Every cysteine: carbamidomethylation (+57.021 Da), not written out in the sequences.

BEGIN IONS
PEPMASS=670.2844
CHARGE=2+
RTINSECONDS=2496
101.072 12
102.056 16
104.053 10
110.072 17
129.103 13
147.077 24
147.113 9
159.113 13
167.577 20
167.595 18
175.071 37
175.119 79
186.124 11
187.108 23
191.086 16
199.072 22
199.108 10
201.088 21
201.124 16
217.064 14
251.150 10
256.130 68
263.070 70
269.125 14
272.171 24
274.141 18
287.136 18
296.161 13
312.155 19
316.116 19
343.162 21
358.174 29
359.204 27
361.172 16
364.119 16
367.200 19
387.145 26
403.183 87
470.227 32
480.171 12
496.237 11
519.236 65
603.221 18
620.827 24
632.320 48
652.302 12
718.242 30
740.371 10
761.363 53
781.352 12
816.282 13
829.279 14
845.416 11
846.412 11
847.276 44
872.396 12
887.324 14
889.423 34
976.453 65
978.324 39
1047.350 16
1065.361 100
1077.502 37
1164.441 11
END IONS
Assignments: y(1) = 175.12, b(2) = 263.07, y(4) = 519.24, y(8) = 976.45, y(6) = 761.36, y(5) = 632.32, y(9) = 1077.50, y(7) = 889.42, y(3) = 359.20, y(2) = 272.17, b(2)-CH4SO = 199.07, imm E = 102.06, b(3) = 364.12, imm Q = 101.07, y(7)-NH3 = 872.40, imm M = 104.05
Possible sequences:
1. M(+15.99)DTSQEICSPR 99%
PTMs: oxidation on M1
Chemical formula: C51H86N16O22S2
Monoisotopic mass: 1338.5544 Da
Precursor error: -0.1 ppm
Intensity explained: 36%
Source protein: Nuclear pore complex protein Nup98-Nup96 (NUP98, A0A8V0XI70)
Taxon: Gallus gallus
Stretches of unproven order: M1-D2
Likely also present: SSVSMEDTDHAC [z=2] - b(2) = 175.07, b(3) = 274.14, b(4) = 361.17, y(3) = 387.15, y(5) = 603.22, y(9) = 1065.36

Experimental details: The sample: organism: Gallus gallus; fraction: high-pH fraction 7. Protein digestion was performed with trypsin. The instrument in this experiment was Q Exactive; ions were fragmented by HCD.